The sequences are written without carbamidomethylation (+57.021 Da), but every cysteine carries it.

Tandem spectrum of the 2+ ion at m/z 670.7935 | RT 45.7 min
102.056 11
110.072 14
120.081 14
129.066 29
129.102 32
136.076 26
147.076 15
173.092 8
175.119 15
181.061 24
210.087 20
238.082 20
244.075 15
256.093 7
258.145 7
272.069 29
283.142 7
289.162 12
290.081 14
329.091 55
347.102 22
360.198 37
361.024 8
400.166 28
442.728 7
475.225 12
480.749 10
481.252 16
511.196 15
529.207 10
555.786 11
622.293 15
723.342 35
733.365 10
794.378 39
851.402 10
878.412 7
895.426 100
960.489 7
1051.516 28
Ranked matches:
1. ECGVTATFDANR: 0.90
PTMs: only the fixed ones | Formula: C54H85N17O21S | Error: -7.6 ppm | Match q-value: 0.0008 | Protein: Protein numb homolog (numb, A0A8C4GPU9) | Position in protein: 180-191 | Taxon: Dicentrarchus labrax | Neutral mass: 1339.572 Da
Fragment matches: 175.119 is y1; 289.162 is y2; 360.198 is y3; 475.225 is y4; 622.293 is y5; 723.342 is y6; 794.378 is y7; 895.426 is y8; 1051.516 is y10; 290.081 is b2; 347.102 is b3; 272.069 is b2-H2O; 329.091 is b3-H2O; 529.207 is b5-H2O; 102.056 is a1; 173.092 is int. TA; 258.145 is int. GVT; 120.081 is immonium F

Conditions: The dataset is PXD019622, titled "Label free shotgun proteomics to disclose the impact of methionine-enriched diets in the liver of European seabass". Sample source (organism): Dicentrarchus labrax. Sample conditions: material: liver; time: 85 days of feeding. Proteins were subjected to digestion with trypsin. The peptides were measured on Q Exactive.